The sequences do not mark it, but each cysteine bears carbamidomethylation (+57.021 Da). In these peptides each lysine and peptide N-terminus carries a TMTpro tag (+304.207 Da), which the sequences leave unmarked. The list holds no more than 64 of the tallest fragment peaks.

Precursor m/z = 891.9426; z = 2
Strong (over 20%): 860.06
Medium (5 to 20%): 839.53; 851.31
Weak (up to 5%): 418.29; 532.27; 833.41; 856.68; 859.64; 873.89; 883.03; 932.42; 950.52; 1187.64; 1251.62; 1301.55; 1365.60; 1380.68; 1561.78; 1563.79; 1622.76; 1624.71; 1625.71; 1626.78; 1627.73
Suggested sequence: LGM[+15.9949]TQVWDENNR (prob. 90%)
Formula: C69[13C]7H120N20[15N]2O25S | Precursor mass error: +0.9 ppm | Explained intensity: 14% | Bonds covered: 5 of 11 | Protein's organism: Streptomyces formicae
Assigned peaks: y4 at 532.27 | y11 at 1365.60 | b1 at 418.29 | b5 at 851.31 | b6 at 950.52 | b8 at 1251.62 | b9 at 1380.68

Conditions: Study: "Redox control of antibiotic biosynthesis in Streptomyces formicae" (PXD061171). The sample material stems from Streptomyces formicae. Sample conditions: material: whole-cell biomass; medium: SFM agar; time: 5 days growth. Digested with trypsin. Acquired on Orbitrap Eclipse with CID. Fragments were measured at unit resolution, so match them within 0.5 m/z.